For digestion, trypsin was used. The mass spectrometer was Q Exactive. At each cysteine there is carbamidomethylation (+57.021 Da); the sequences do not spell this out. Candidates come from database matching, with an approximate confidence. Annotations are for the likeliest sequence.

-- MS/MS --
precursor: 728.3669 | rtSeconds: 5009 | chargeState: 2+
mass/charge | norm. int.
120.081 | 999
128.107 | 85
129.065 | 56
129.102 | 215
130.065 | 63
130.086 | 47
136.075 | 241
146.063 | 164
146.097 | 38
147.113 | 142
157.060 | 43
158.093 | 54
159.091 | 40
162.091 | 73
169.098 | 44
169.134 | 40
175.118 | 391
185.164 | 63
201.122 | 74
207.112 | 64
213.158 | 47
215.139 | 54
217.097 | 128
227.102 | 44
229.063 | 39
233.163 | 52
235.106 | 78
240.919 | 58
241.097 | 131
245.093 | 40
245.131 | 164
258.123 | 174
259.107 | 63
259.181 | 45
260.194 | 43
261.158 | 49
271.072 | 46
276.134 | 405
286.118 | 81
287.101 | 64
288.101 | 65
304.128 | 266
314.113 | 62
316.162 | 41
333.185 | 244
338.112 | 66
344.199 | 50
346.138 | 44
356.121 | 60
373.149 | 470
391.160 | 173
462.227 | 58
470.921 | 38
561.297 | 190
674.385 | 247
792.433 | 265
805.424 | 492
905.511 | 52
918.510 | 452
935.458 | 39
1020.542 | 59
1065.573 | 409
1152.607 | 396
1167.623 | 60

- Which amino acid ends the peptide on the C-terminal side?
  That is arginine (R).

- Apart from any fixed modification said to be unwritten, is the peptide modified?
  Yes - acetylation on the N-terminus.

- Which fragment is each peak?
  175.12 [y1]; 333.19 [y3]; 462.23 [y4]; 561.30 [y5]; 674.39 [y6]; 805.42 [y7]; 918.51 [y8]; 1065.57 [y9]; 1152.61 [y10]; 157.06 [b1]; 304.13 [b2]; 391.16 [b3]; 158.09 [y1-NH3]; 316.16 [y3-NH3]; 286.12 [b2-H2O]; 287.10 [b2-NH3]; 373.15 [b3-H2O]; 129.07 [a1]; 276.13 [a2]; 185.16 [internal LV-CO]; 207.11 [internal FS-CO]; 213.16 [internal LV]; 217.10 [internal FS-H2O]; 233.16 [internal FL-CO]; 235.11 [internal FS]; 245.13 [internal LM]; 261.16 [internal FL]; 344.20 [internal MLV]; 120.08 [Imm-F]

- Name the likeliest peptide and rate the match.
  (ac)-NFSFLMLVESAR
Confidence: 0.85

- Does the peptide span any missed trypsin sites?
  No, none.

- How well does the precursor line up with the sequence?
  Referenced to the computed m/z of 728.3687, the error is -2.4 ppm.